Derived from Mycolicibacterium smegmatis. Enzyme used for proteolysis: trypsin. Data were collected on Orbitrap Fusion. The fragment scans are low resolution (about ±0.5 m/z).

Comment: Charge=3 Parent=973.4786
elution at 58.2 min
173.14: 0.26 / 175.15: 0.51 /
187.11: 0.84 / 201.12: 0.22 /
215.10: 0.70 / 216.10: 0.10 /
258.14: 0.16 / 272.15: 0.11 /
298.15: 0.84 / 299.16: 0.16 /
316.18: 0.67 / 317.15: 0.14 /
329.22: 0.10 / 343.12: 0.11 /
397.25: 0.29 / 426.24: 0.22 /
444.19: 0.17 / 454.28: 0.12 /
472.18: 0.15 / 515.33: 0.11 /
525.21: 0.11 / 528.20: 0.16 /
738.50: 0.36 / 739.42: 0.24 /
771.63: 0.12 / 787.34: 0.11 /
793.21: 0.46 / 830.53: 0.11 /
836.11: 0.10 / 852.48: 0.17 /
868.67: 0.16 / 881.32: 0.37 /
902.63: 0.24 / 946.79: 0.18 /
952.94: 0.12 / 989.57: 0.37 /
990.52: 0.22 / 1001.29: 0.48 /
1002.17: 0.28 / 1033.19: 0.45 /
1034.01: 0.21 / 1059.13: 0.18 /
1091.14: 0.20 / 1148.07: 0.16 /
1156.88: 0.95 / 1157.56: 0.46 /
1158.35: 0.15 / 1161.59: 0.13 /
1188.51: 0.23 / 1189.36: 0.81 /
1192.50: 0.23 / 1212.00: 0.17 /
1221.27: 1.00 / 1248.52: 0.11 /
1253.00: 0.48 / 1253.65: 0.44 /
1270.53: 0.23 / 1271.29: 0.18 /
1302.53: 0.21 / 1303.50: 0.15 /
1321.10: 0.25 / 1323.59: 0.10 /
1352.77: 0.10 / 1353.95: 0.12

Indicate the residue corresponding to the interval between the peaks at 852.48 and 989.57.
Gap of 137.09 observed, consistent with residue mass 137.06 for histidine (H).

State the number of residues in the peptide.
27 residues.

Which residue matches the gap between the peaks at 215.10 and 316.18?
Observed difference: 101.08. Matching residue: threonine (T). Residue mass: 101.05.

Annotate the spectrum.
298.15 [b3-H2O], 187.11 [a2], 215.10 [b2], 316.18 [b3], 175.15 [y1], 1253.00 [y23++], 1157.56 [b11], 1033.19 [y18++], 989.57 [y8], 881.32 [y16++], 738.50 [y6], 397.25 [b4-H2O], 1188.51 [y21++], 990.52 [y8 isotope], 1302.53 [y24++], 852.48 [y7], 868.67 [y24+++], 528.20 [y4], 472.18 [b5], 1161.59 [y10], 454.28 [b5-H2O], 525.21 [b6-H2O], 1248.52 [y11], 272.15 [y2-H2O or b6++], 515.33 [a6], 836.11 [b16++], 1352.77 [y25++]

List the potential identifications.
#1 DVTVGAPVDM[+15.9949]RPFAVVSGDHNPIHTDR, 99%

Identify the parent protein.
Fatty acid synthase (MSMEI_4637, I7GCU8), residues 1227 to 1253.

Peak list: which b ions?
b2, b3, b5, b11 and b16.

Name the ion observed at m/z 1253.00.
The m/z 1253.00 peak is y23++, meaning the last 23 residues (GAPVDMRPFAVVSGDHNPIHTDR), charge 2+.

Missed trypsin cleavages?
It has none.